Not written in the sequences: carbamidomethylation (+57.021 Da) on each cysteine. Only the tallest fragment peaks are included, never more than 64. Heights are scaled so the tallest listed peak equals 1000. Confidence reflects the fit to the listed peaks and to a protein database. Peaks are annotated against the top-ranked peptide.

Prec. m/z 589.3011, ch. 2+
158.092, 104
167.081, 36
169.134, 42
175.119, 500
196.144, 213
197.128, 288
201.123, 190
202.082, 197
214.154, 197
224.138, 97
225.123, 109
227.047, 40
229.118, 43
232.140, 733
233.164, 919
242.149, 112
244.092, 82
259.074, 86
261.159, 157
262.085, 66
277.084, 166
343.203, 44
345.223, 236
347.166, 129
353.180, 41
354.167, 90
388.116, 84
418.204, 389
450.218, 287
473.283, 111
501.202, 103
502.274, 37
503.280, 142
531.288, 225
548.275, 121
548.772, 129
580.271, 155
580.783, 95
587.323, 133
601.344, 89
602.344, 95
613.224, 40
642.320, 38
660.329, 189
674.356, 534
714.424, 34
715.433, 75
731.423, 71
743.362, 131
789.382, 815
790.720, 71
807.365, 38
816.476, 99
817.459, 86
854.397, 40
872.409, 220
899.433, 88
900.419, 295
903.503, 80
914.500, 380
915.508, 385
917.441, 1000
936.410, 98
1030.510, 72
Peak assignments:
158.092  y1-17
175.119  y1
202.082  internal SN
214.154  internal LQ-28
233.164  a2
242.149  internal LQ
244.092  internal QD
261.159  b2
345.223  y3
450.218  y8-18(2+)
473.283  y4
580.783  p-17(2+)
587.323  y5
674.356  y6
789.382  y7
899.433  y8-18
900.419  y8-17
917.441  y8
Possible peptides:
  FLQDSNQGIR, 99%
Chemical formula: C50H80N16O17 | Calculated monoisotopic mass: 1176.5887 Da | Precursor error: -0.9 ppm | Matched intensity: 49% | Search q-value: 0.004 | Observed mass: 1176.588 Da | Order not fixed by the main ion series: F1-L2, G8-I9

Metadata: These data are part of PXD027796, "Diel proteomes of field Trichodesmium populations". Digestion of the proteins employed trypsin. Recorded on Q Exactive HF.